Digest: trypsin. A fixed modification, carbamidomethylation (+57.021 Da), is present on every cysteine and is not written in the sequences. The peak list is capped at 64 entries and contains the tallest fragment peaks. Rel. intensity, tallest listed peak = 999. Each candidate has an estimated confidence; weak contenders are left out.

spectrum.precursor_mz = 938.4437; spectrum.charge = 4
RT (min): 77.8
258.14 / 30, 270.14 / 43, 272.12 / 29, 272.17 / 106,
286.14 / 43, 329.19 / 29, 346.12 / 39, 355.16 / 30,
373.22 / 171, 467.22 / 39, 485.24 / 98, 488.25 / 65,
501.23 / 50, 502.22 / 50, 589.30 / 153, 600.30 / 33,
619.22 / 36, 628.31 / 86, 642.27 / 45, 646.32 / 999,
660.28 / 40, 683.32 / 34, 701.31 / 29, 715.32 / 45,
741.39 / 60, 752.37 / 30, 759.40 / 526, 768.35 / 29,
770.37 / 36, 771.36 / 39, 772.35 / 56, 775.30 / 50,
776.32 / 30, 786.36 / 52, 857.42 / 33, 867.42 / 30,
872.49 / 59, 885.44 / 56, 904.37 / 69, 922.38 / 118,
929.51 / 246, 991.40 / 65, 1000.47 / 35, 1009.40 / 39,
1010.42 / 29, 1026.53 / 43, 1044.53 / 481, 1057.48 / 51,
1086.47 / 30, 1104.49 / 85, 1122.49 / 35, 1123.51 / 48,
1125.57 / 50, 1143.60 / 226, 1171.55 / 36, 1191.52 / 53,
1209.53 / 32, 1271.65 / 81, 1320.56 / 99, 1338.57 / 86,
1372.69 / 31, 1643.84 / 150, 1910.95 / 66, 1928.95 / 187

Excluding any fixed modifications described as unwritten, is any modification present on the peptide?
No, nothing to report.

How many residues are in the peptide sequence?
Length: 37 residues.

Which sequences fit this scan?
  GVTDESADFSISEPATTNPTSPSSTQVDGLLGTDTPR	99%

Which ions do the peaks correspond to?
* 270.14 = int. PAT
* 272.12 = int. SPS
* 272.17 = y2
* 286.14 = int. PTS
* 346.12 = int. TDE
* 355.16 = b4-H2O
* 373.22 = y3
* 485.24 = int. PATTN
* 488.25 = y4
* 501.23 = int. PSSTQ
* 502.22 = b5
* 589.30 = y5
* 600.30 = int. PSSTQV
* 628.31 = y6-H2O
* 642.27 = b7-H2O
* 646.32 = y6
* 660.28 = b7
* 741.39 = y7-H2O
* 759.40 = y7
* 775.30 = b8
* 857.42 = y17-NH3^2
* 872.49 = y8
* 904.37 = b9-H2O
* 922.38 = b9
* 929.51 = y9
* 991.40 = b10-H2O
* 1009.40 = b10
* 1026.53 = y10-H2O
* 1044.53 = y10
* 1104.49 = b11-H2O
* 1122.49 = b11
* 1125.57 = y11-H2O
* 1143.60 = y11
* 1191.52 = b12-H2O
* 1209.53 = b12
* 1271.65 = y12
* 1320.56 = b13-H2O
* 1338.57 = b13
* 1372.69 = y13
* 1643.84 = y16
* 1910.95 = y19-H2O
* 1928.95 = y19

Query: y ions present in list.
y2, y3, y4, y5, y6, y7, y8, y9, y10, y11, y12, y13, y16 and y19.